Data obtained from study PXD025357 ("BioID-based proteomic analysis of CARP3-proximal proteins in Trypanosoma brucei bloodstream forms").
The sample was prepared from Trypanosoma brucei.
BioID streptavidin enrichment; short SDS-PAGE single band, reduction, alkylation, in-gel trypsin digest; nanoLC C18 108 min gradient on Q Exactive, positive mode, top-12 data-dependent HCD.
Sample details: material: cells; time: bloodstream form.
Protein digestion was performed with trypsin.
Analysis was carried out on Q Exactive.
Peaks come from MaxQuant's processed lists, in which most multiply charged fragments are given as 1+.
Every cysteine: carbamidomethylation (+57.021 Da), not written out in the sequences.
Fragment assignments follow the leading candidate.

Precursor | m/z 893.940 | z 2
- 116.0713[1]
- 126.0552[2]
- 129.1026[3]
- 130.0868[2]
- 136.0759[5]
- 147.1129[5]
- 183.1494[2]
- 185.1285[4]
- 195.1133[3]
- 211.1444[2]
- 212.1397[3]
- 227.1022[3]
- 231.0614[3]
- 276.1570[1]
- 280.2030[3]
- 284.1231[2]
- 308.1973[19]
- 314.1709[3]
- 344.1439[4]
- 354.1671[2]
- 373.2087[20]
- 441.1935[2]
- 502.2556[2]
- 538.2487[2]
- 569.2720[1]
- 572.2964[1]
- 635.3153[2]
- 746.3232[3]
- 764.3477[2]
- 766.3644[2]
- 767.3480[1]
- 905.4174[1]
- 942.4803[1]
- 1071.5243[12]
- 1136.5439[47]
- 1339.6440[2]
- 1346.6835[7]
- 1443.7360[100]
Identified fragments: y1 +K at 147.1129 | y2 +E at 276.1570 | y3 +P at 373.2087 | y4 +E at 502.2556 | y6 +TY at 766.3644 | y10 at 1136.5439 | y12 +PI at 1346.6835 | y13 +P at 1443.7360 | b2 +DD at 231.0614 | b3 +L at 344.1439 | b4 +P at 441.1935 | b5 +P at 538.2487 | y1-H2O at 129.1026 | y1-NH3 at 130.0868 | LP-CO internal at 183.1494 | PP internal at 195.1133 | LP internal at 211.1444 | EP internal at 227.1022 | LPP internal at 308.1973 | Y immonium at 136.0759
Top hit: DDLPPIPTTATYEPEK
Certainty: 99%
Mods: none | Elemental formula: C80H123N17O29 | Cleavages seen: 10 of 15 | From protein: pyruvate dehydrogenase (acetyl-transferring) (Tb10.389.0890, Q388X3) | Organism: Trypanosoma brucei | Stretches of unproven order: P7-A10, T11-Y12